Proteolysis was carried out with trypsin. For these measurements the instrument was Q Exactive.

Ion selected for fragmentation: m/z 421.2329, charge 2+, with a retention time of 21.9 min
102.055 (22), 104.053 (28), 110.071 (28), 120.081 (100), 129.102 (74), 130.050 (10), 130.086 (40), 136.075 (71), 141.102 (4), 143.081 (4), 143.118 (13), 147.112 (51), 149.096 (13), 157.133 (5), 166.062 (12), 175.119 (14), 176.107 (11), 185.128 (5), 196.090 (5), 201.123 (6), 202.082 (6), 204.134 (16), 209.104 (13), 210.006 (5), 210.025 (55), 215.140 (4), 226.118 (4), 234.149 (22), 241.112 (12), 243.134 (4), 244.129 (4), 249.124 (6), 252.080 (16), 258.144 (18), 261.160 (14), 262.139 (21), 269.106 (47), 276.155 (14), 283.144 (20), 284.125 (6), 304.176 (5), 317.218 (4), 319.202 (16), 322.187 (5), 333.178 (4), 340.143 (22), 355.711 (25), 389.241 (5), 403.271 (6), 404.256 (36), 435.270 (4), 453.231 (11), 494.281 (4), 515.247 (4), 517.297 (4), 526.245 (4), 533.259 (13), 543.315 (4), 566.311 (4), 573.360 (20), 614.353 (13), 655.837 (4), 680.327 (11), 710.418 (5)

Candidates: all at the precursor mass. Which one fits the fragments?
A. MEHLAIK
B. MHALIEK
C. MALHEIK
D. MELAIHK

(B)
How many b and y ions match? 3 for A, 10 for B, 5 for C and 3 for D.

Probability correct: 0.99
Assigned peaks: imm. E 102.06; imm. M 104.05; imm. H 110.07; y1-H2O 129.10; y1-NH3 130.09; y1 147.11; a2 241.11; y2-H2O 258.14; b2 269.11; y2 276.16; internal HAL 322.19; b3 340.14; y6²⁺ 355.71; y3 389.24; internal HALI 435.27; b4 453.23; b5 566.31; y5 573.36; y6 710.42